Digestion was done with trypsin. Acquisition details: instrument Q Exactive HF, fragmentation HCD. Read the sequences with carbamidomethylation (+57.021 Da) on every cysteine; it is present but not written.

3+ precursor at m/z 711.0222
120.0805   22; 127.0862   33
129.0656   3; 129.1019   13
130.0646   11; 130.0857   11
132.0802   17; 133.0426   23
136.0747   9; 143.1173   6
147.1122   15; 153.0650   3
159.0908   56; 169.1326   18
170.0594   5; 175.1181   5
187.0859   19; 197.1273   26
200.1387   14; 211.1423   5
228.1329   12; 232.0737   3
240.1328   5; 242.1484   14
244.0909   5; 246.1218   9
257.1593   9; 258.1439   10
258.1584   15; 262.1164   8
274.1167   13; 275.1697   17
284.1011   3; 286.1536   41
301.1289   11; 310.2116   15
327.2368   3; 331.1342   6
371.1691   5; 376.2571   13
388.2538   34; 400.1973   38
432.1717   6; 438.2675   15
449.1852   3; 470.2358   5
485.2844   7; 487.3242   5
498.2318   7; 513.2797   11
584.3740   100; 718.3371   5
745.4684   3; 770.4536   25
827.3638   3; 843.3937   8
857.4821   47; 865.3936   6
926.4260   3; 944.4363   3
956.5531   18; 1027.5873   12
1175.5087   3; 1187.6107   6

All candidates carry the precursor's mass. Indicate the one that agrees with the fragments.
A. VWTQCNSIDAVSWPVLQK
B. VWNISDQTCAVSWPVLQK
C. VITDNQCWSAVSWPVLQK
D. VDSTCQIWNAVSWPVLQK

Choice B (VWNISDQTCAVSWPVLQK). Counting the matched b and y ions gives 11 for A, 16 for B, 10 for C and 10 for D.

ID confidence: 99%
Identified fragments:
* 129.10 = y1-18
* 130.09 = y1-17
* 133.04 = imm(C(cam))
* 147.11 = y1
* 159.09 = imm(W)
* 169.13 = PV-28 internal
* 197.13 = PV internal
* 200.14 = NI-28 internal
* 228.13 = NI internal
* 232.07 = CA internal
* 242.15 = LQ internal
* 244.09 = DQ internal
* 246.12 = SW-28 internal
* 257.16 = y2-18
* 258.14 = y2-17
* 258.16 = a2
* 274.12 = SW internal
* 275.17 = y2
* 286.15 = b2
* 301.13 = WN internal
* 310.21 = PVL internal
* 371.17 = SWP internal
* 388.25 = y3
* 400.20 = b3
* 432.17 = SDQT internal
* 438.27 = PVLQ internal
* 470.24 = VSWP internal
* 485.28 = a4
* 487.32 = y4
* 513.28 = b4
* 584.37 = y5
* 770.45 = y6
* 843.39 = b7
* 857.48 = y7
* 926.43 = b8-18
* 944.44 = b8
* 956.55 = y8
* 1027.59 = y9
* 1175.51 = b10
* 1187.61 = y10